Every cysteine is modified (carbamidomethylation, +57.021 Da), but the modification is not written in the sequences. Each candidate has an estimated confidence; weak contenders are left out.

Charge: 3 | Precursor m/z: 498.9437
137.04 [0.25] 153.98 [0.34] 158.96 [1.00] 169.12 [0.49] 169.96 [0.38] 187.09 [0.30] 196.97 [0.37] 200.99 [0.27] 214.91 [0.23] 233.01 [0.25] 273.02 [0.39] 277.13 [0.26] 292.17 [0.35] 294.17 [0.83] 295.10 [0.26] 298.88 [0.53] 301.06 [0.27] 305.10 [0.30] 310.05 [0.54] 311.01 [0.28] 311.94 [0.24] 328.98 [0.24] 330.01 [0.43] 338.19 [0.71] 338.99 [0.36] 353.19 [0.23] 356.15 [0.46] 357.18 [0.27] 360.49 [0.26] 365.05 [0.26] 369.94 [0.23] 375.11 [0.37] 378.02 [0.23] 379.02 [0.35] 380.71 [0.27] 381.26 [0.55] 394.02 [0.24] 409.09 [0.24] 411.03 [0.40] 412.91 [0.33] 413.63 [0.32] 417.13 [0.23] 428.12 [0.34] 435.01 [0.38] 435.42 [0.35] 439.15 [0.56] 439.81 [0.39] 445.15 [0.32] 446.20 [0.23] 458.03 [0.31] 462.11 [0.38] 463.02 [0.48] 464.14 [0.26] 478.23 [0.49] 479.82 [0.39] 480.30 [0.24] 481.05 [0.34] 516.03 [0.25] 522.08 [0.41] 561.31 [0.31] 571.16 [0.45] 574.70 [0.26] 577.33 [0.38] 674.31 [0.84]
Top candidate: M(+15.99)LGGFLWPVLAFK
Match confidence: 0.98
Chemical formula: C75H111N15O15S; Mass error: -0.8 ppm; Matched intensity: 24%; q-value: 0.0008; Protein: Photosystem I reaction center subunit III (Tery_1634, Q115B4); Position in protein: 132-144; Neutral mass: 1493.809 Da; Residues the ladder does not order: M1-G4, F5-W7, F12-K13
Identified fragments:
294.17,y2
365.05,y3
478.23,y4
577.33,y5
338.19,y6++
561.31,y9++
375.11,b4
277.13,y2-NH3
233.01,a2
674.31,y6 or y12++
158.96,immonium W

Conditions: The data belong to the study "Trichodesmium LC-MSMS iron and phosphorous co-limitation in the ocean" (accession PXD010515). The sample was prepared from Trichodesmium erythraeum IMS101. Sample conditions: strain: IMS101. Digestion was done with trypsin. Acquisition was done on Orbitrap Fusion. Fragment masses are of low resolution, good to about 0.5 m/z.